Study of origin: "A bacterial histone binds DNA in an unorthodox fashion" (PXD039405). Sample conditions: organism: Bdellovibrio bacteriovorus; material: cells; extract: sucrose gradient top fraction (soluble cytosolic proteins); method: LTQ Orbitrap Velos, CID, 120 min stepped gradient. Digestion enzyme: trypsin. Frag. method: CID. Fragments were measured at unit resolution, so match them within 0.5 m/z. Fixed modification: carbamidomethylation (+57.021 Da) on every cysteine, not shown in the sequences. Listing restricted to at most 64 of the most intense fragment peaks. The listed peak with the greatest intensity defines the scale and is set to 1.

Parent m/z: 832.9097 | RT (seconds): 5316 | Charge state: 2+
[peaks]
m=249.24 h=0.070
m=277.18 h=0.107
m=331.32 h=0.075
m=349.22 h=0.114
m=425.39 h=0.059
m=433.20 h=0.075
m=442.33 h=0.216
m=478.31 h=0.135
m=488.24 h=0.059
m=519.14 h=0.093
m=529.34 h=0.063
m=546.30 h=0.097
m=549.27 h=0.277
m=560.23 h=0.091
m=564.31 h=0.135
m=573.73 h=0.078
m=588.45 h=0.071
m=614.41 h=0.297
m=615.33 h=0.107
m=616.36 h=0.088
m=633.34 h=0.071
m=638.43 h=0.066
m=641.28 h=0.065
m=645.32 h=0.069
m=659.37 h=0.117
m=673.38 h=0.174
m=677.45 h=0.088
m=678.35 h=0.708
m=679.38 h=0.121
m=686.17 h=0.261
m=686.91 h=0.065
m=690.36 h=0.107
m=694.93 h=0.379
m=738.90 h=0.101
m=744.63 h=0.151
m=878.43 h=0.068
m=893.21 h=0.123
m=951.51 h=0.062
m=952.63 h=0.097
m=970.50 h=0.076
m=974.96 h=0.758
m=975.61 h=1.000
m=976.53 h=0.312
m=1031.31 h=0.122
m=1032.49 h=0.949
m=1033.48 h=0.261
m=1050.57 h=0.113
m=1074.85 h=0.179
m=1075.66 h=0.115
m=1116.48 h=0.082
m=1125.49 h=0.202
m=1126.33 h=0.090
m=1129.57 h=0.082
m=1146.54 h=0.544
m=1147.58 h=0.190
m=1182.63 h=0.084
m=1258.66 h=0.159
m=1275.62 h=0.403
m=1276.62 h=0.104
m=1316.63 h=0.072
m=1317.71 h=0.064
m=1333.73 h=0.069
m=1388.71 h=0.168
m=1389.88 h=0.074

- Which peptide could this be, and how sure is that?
  IYIENGPSIEAESSR
How sure: 0.99

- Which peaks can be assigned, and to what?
  y3 349.22, y4 478.31, y5 549.27, y6 678.35, y8 878.43, y9 975.61, y9^2 488.24, y10 1032.49, y11 1146.54, y11^2 573.73, y12 1275.62, y12^2 638.43, y13 1388.71, y13^2 694.93, b2 277.18, b5 633.34, b6 690.36, b10 1116.48, b12 1316.63, y3-H2O 331.32, y11-NH3 1129.57, y12-NH3 1258.66, b6-NH3 673.38, b9-NH3 970.50, a2 249.24, y6 M+1 679.38, y9 M+1 976.53, y10 M+1 1033.48, y11 M+1 1147.58, y12 M+1 1276.62, b12 M+1 1317.71, y13 M+1 1389.88